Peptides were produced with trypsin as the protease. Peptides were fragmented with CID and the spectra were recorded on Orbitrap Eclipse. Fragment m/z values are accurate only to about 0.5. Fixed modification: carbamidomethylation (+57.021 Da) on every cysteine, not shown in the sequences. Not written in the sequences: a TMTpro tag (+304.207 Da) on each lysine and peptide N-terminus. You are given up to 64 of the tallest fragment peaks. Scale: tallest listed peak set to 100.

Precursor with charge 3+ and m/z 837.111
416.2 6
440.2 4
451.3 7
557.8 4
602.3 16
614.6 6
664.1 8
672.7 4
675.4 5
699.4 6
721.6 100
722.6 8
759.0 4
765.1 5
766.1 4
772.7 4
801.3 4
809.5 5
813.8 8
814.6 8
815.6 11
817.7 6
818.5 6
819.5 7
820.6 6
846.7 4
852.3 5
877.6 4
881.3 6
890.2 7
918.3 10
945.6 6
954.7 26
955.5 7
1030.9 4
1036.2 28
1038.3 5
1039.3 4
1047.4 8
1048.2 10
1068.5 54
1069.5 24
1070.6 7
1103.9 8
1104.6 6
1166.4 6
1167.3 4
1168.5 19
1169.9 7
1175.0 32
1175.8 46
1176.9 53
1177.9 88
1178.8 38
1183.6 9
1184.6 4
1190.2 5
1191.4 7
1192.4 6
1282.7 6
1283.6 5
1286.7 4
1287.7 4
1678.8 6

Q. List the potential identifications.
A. LQERPWLVDSYSEWLQR (99%)

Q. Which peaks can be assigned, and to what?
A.
557.8  b6^2
602.3  y4
614.6  b7^2
664.1  b8^2
675.4  b3
721.6  b9^2
765.1  b10^2
814.6  b4-17
818.5  y6
846.7  b11^2
890.2  b12^2
918.3  y14^2
954.7  b13^2
1047.4  b14^2
1068.5  y8
1069.5  y8 M+1
1168.5  b16^2
1183.6  y9
1184.6  y9 M+1
1282.7  y10
1283.6  y10 M+1
1678.8  y13

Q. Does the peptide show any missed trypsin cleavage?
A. Count: 0.

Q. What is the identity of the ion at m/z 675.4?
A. The signal at m/z 675.4 corresponds to b3, namely the first 3 residues (LQE), charge 1+.